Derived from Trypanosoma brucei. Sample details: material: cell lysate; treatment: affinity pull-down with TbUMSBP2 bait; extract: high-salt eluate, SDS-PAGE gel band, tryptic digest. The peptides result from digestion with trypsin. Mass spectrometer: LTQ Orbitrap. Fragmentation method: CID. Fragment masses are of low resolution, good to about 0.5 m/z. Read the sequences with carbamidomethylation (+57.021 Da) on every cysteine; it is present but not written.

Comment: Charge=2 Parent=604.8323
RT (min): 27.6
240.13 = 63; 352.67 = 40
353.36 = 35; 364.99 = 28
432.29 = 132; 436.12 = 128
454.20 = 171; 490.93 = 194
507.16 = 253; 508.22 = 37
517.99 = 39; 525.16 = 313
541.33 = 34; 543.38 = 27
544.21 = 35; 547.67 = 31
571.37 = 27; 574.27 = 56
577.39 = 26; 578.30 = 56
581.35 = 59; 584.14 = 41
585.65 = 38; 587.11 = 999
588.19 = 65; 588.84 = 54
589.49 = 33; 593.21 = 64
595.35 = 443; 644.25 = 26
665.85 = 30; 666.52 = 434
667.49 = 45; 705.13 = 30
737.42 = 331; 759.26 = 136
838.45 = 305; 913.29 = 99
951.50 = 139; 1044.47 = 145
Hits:
1) EQITAAYTALK (99%)
Modifications: none | Monoisotopic mass: 1207.6449 Da | Mass error: +4.3 ppm | Explained intensity: 47% | From protein: Eukaryotic translation initiation factor 3 subunit 8, putative (Tb10.6k15.2220, Q38AD5) | Position in protein: 556-566 | Species: Trypanosoma brucei | Observed mass: 1207.650 Da | Order not fixed by the main ion series: E1-Q2, T8-K11
Interpreted peaks:
- 432.29: y4
- 595.35: y5
- 666.52: y6
- 737.42: y7
- 838.45: y8
- 951.50: y9
- 543.38: b5
- 577.39: y5-H2O
- 578.30: y5-NH3
- 240.13: b2-H2O
- 454.20: b4-H2O
- 759.26: b7-H2O
- 1044.47: b10-H2O
- 667.49: y6 M+1